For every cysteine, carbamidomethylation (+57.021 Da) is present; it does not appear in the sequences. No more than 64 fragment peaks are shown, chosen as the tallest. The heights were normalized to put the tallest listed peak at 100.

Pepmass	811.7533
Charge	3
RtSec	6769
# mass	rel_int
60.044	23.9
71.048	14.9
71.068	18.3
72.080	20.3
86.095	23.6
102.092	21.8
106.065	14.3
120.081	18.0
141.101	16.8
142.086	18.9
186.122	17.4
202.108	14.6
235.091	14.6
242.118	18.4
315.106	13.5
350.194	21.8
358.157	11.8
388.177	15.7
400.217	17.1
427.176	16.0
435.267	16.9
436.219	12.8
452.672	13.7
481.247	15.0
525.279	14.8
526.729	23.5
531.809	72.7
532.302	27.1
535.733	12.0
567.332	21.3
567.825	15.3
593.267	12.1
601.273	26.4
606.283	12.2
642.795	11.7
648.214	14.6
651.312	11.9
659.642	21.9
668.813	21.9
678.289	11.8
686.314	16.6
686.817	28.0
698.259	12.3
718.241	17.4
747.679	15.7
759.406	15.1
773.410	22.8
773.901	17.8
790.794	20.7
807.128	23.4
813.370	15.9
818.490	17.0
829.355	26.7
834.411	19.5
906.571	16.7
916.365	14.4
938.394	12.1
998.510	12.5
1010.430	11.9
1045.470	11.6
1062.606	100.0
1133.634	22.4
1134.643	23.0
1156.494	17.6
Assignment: QEDVDEISK[+43.0058]NVAPFVGNLIFR
Reliability: 0.40
Other possibilities: none close
Precursor neutral mass: 2432.238 Da
Identified fragments:
* 1062.606 = y9
* 531.809 = y9++
* 829.355 = b7
* 601.273 = b10++
* 60.044 = imm. S
* 86.095 = imm. L/I
* 1134.643 = y10 M+1
* 1133.634 = y10
* 567.332 = y10++
* 72.080 = imm. V
* 120.081 = imm. F
* 818.490 = y7
* 435.267 = y3
* 686.314 = b12++
* 698.259 = b6-H2O
* 535.733 = b9-NH3++
* 358.157 = internal-DEI

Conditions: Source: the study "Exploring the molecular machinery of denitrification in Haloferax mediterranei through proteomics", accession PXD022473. Species: Haloferax mediterranei ATCC 33500. Sample conditions: strain: R-4 (ATCC 33500); material: membrane fraction (detergent micelles); genotype: wild type; treatment: anaerobic with 50 mM nitrate (denitrifying); time: 6 days anaerobic incubation; medium: 20% salt water with 0.5% yeast extract; extract: Triton X-100 solubilised membrane proteins; method: reversed-phase peptide LC, positive ESI QTOF, Auto MS/MS. The protein sample was treated with trypsin for digestion. The method of fragmentation was CID.